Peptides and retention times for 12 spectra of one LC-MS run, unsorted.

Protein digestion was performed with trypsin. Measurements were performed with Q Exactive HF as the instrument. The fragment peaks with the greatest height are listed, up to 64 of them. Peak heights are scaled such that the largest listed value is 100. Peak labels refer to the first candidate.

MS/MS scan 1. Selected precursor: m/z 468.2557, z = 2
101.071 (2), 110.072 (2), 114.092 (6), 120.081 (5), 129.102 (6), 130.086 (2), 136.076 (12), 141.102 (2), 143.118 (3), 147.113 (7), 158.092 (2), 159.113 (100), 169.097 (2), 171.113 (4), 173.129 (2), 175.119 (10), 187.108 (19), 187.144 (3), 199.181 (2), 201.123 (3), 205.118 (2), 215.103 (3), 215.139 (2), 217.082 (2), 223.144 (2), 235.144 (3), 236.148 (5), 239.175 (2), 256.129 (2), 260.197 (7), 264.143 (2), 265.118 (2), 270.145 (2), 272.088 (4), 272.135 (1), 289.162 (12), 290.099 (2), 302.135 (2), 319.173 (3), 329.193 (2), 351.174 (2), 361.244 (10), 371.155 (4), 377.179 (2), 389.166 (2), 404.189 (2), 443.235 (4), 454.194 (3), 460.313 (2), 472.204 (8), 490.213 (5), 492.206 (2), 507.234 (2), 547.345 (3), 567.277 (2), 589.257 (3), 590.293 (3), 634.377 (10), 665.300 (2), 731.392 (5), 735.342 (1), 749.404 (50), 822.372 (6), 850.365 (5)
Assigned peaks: 129.102 y1-H2O, 130.086 y1-NH3, 147.113 y1, 159.113 a2, 169.097 b2-H2O, 173.129 int. VT-CO, 187.108 b2, 187.144 int. TL-CO, 201.123 int. VT, 215.103 int. VD, 215.139 int. TL, 260.197 y2, 272.088 int. DSS-H2O, 290.099 int. DSS, 302.135 b3, 361.244 y3, 371.155 b4-H2O, 389.166 b4, 460.313 y4, 547.345 y5, 634.377 y6, 731.392 y7-H2O, 749.404 y7
Plausible peptides:
* SVDSSVTLK	99%
Retention time: 42.5 min

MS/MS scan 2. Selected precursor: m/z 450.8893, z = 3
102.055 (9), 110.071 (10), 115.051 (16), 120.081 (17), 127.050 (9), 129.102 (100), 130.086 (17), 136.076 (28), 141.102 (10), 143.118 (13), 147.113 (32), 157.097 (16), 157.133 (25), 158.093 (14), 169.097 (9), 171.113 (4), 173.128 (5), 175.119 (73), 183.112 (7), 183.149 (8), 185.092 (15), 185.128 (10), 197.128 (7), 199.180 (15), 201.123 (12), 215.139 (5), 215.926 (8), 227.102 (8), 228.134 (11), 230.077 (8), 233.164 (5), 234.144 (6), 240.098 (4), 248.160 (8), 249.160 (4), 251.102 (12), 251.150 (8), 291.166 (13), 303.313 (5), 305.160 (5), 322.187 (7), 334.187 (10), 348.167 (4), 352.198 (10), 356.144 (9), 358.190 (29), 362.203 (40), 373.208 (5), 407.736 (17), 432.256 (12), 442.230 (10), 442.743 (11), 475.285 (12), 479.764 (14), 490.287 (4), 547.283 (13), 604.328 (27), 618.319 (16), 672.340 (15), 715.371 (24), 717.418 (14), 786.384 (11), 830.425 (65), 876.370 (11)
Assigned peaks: 102.055 immonium E, 115.051 b2, 129.102 y1-H2O, 130.086 y1-NH3, 136.076 immonium Y, 147.113 y1, 230.077 b3, 234.144 y2, 291.166 y3, 356.144 int. PEE, 362.203 y4, 475.285 y5, 479.764 y9^2, 604.328 y6, 830.425 y8, 876.370 b8
Plausible peptides:
* GGDYKPEEIAGSK	99%
Retention time: 39.1 min

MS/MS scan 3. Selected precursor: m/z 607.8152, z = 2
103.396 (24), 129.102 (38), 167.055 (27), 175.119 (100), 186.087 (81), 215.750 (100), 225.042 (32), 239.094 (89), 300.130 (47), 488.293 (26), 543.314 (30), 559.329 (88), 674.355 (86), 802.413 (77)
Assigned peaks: 175.119 y1, 186.087 b2, 300.130 b3, 488.293 y4, 559.329 y5, 674.355 y6, 802.413 y7
Plausible peptides:
* ANNLQDAANKR	99%
Retention time: 27.3 min

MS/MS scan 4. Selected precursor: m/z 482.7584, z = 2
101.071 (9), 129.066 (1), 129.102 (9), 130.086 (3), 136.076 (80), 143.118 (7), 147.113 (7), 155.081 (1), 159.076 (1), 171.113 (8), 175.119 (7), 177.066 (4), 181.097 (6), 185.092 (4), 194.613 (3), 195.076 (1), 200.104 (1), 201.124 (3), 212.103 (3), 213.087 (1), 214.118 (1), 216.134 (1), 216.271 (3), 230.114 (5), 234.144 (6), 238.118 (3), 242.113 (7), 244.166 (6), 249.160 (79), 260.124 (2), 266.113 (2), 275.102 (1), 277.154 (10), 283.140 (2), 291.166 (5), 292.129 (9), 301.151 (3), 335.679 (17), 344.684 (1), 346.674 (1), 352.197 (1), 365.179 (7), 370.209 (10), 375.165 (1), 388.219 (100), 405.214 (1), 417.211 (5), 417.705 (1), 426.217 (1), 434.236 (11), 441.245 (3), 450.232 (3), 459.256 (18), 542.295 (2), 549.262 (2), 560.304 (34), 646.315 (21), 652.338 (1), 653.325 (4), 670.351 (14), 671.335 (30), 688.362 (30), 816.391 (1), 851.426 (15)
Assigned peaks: 101.071 immonium Q, 129.102 y1-H2O, 130.086 y1-NH3, 136.076 immonium Y, 147.113 y1, 155.081 int. PG, 194.613 y4^2, 212.103 int. QT-H2O, 216.134 y2-H2O, 230.114 int. QT, 234.144 y2, 242.113 int. PGS, 249.160 a2, 277.154 b2, 283.140 int. QTA-H2O, 291.166 y3, 292.129 int. YQ, 301.151 int. QTA, 335.679 y7-H2O^2, 344.684 y7^2, 370.209 y4-H2O, 388.219 y4, 405.214 b3, 417.211 y8-H2O^2, 417.705 y8-NH3^2, 426.217 y8^2, 441.245 y5-H2O, 459.256 y5, 542.295 y6-H2O, 560.304 y6, 670.351 y7-H2O, 671.335 y7-NH3, 688.362 y7, 851.426 y8
Plausible peptides:
* LYQTAPGSK	99%
Retention time: 31.0 min

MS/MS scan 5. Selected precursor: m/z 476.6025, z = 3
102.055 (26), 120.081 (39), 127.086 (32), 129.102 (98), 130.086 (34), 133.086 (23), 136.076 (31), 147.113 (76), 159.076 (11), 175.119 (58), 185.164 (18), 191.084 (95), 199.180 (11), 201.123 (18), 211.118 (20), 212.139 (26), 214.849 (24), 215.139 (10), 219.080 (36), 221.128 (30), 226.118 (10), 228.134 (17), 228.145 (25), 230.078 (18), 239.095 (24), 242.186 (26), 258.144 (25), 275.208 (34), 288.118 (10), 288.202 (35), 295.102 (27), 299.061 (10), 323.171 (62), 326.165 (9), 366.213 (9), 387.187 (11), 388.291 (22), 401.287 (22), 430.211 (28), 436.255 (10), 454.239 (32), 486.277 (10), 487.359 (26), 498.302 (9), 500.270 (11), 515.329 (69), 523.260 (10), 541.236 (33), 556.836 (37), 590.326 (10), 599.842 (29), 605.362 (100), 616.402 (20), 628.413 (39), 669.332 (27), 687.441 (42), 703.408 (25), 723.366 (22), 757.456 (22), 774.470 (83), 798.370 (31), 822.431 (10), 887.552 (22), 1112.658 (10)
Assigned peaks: 102.055 immonium E, 129.102 y1-H2O, 130.086 y1-NH3, 147.113 y1, 191.084 a2, 219.080 b2, 275.208 y2, 288.118 int. SAE, 323.171 int. PPQ, 387.187 int. SAEV, 388.291 y3, 436.255 int. PPQI, 487.359 y4, 556.836 y10^2, 590.326 b6-CH4SO, 605.362 y11^2, 616.402 y5, 687.441 y6, 774.470 y7, 887.552 y8, 1112.658 y10
Plausible peptides:
* M[Oxidation]APPQISAEVLKK	99%
Retention time: 66.1 min

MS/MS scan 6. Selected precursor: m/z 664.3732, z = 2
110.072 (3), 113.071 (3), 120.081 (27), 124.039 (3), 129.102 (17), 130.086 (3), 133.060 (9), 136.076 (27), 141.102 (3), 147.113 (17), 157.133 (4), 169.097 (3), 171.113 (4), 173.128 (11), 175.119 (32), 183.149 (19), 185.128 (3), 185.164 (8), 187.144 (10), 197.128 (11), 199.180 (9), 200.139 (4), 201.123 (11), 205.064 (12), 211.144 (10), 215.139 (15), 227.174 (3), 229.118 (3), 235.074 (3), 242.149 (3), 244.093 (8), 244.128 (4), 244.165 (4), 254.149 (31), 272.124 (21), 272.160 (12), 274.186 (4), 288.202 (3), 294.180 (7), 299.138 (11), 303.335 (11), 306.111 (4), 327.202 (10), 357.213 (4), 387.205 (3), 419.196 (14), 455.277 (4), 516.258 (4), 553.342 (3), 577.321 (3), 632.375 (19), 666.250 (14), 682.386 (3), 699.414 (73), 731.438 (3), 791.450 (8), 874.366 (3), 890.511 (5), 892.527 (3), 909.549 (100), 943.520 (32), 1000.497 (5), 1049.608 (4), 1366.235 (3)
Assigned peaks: 173.128 int. SL-CO, 175.119 y1, 183.149 int. PI-CO, 187.144 a2, 197.128 b2-H2O, 201.123 int. SL, 205.064 int. GM[Oxidation], 211.144 int. PI, 215.139 b2, 244.165 a3, 254.149 b3-H2O, 272.160 b3, 288.202 y2, 306.111 int. TGM[Oxidation], 419.196 b4, 455.277 y8^2, 632.375 parent-CH4SO^2, 682.386 y6-NH3, 699.414 y6, 892.527 y8-NH3, 909.549 y8, 1049.608 y10-CH4SO
Plausible peptides:
* LTGM[Oxidation]PIPLNSLR	99%
Retention time: 87.5 min

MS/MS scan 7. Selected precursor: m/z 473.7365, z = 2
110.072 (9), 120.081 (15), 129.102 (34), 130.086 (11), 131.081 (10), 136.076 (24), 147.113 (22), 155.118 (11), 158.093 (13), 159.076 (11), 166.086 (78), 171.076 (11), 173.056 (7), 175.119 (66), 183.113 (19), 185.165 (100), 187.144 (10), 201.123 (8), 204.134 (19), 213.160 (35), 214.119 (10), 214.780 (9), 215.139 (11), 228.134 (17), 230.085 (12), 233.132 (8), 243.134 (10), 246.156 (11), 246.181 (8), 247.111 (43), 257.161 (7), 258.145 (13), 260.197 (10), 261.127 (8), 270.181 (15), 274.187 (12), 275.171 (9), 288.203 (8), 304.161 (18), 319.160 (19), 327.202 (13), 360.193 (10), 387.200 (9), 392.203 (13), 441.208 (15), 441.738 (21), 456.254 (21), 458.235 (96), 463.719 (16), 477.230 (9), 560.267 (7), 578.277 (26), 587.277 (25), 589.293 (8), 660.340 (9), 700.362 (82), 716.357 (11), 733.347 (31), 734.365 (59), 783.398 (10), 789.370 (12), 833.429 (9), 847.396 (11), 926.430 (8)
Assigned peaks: 158.093 y1-NH3, 175.119 y1, 183.113 b2-CH4SO, 247.111 b2, 304.161 y2, 360.193 b3, 441.208 y4-NH3, 441.738 parent-CH4SO^2, 458.235 y4, 587.277 y5, 700.362 y6, 783.398 y7-CH4SO, 847.396 y7
Plausible peptides:
* VM[Oxidation]LEPGER	99%
Retention time: 39.3 min

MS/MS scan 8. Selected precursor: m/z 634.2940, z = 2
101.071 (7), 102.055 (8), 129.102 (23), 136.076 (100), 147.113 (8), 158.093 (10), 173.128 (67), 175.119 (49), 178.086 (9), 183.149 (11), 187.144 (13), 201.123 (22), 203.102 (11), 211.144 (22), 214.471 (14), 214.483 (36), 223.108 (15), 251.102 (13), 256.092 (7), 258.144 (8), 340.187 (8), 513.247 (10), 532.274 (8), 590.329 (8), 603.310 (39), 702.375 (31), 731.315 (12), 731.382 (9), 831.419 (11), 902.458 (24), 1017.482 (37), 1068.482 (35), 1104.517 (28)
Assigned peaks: 102.055 immonium E, 136.076 immonium Y, 158.093 y1-NH3, 175.119 y1, 223.108 a2, 251.102 b2, 532.274 y4, 603.310 y5, 702.375 y6, 831.419 y7, 902.458 y8, 1017.482 y9, 1104.517 y10
Plausible peptides:
* YSDAEVAEVER	99%
Retention time: 49.6 min

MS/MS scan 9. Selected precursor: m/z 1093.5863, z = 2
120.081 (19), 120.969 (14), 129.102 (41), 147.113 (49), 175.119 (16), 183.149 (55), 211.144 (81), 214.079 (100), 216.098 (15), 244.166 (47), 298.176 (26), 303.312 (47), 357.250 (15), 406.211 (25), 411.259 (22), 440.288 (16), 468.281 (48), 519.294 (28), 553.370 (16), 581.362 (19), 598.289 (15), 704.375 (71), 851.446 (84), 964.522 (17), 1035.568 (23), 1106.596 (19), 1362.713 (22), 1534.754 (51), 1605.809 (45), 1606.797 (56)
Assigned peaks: 120.081 immonium F, 129.102 y1-H2O, 147.113 y1, 183.149 a2, 211.144 b2, 298.176 int. PIS, 406.211 y3, 411.259 b4, 440.288 a5, 468.281 b5, 519.294 y4, 553.370 a6, 581.362 b6, 704.375 y6, 851.446 y7, 964.522 y8, 1035.568 y9, 1106.596 y10, 1362.713 y12, 1534.754 y14, 1605.809 y15
Plausible peptides:
* IPISGIAGDQQAALFGQLC[Carbamidomethyl]VK	99%
Retention time: 107.0 min

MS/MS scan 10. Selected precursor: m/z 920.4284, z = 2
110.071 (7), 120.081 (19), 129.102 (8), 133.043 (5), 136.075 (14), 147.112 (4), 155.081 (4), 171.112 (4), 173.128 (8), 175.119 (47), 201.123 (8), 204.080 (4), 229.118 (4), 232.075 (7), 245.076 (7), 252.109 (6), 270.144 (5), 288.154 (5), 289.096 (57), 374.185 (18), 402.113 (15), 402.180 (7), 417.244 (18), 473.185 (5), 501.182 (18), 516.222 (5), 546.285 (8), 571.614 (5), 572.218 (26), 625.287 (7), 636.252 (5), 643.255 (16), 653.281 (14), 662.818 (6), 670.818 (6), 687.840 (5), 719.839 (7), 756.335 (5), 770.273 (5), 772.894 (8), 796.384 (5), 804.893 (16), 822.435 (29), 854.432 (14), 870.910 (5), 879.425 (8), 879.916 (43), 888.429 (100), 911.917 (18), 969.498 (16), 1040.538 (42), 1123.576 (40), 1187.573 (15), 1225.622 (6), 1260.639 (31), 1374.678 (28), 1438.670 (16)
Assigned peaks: 110.071 immonium H, 120.081 immonium F, 133.043 a1, 136.075 immonium Y, 171.112 int. GI, 175.119 y1, 204.080 a2, 232.075 b2, 252.109 int. NH, 289.096 b3, 374.185 a4, 402.180 b4, 417.244 y3, 516.222 b5, 546.285 y4, 625.287 a6, 636.252 b6-NH3, 653.281 b6, 662.818 y10^2, 687.840 y11-CH4SO^2, 719.839 y11^2, 772.894 y13-CH4SO^2, 796.384 y13-NH3^2, 804.893 y13^2, 822.435 y6, 888.429 parent-CH4SO^2, 911.917 parent-NH3^2, 969.498 y7, 1040.538 y8, 1123.576 y9-CH4SO, 1187.573 y9, 1260.639 y10-CH4SO, 1374.678 y11-CH4SO, 1438.670 y11
Plausible peptides:
* C[Carbamidomethyl]AGINHM[Oxidation]AFYLELER	99%
Retention time: 92.0 min

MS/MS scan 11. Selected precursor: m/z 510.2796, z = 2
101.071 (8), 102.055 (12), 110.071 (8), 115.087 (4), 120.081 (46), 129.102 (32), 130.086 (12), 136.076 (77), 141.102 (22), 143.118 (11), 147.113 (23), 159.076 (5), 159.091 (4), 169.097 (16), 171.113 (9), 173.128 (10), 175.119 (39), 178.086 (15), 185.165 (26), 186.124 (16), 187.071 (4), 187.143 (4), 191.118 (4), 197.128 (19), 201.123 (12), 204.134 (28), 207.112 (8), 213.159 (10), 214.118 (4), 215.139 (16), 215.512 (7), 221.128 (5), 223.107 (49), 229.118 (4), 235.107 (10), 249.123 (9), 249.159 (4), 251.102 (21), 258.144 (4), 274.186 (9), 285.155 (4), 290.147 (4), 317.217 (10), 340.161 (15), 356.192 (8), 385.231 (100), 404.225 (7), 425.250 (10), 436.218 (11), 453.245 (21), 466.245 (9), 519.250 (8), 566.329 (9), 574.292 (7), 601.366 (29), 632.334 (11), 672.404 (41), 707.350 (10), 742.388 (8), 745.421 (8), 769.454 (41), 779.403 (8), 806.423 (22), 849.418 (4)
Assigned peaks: 129.102 y1-H2O, 130.086 y1-NH3, 136.076 immonium Y, 141.102 int. PA-CO, 143.118 int. IG-CO, 147.113 y1, 169.097 int. PA, 171.113 int. IG, 186.124 y2-H2O, 204.134 y2, 223.107 a2, 251.102 b2, 285.155 int. GNI, 317.217 y3, 340.161 int. PAGN, 356.192 int. AGNI, 385.231 y8^2, 453.245 int. PAGNI, 566.329 int. PAGNII, 601.366 y6, 672.404 y7, 769.454 y8
Plausible peptides:
* YSPAGNIIGK	99%
Retention time: 55.0 min

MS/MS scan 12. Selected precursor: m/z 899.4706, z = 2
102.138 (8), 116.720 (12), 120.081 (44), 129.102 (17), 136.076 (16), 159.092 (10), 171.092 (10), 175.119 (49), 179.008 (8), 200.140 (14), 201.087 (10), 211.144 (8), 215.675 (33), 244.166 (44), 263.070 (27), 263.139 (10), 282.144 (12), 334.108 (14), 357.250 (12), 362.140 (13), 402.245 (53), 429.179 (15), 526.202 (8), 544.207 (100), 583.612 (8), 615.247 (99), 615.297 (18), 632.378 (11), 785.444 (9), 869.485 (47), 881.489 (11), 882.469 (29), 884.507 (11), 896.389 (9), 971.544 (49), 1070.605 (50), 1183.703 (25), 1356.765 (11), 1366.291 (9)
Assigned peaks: 129.102 y1-H2O, 201.087 int. AE, 211.144 int. LP, 244.166 y2, 263.070 int. M[Oxidation]D, 282.144 b3, 334.108 int. M[Oxidation]DA, 357.250 y3, 362.140 int. VM[Oxidation]D, 429.179 b4, 526.202 b5-H2O, 544.207 b5, 615.247 b6, 785.444 y7, 884.507 y8, 971.544 y9, 1070.605 y10, 1183.703 y11
Plausible peptides:
* [Gln->pyro-Glu]-QAVM[Oxidation]DALVSVAELDLPK	99%
Retention time: 120.5 min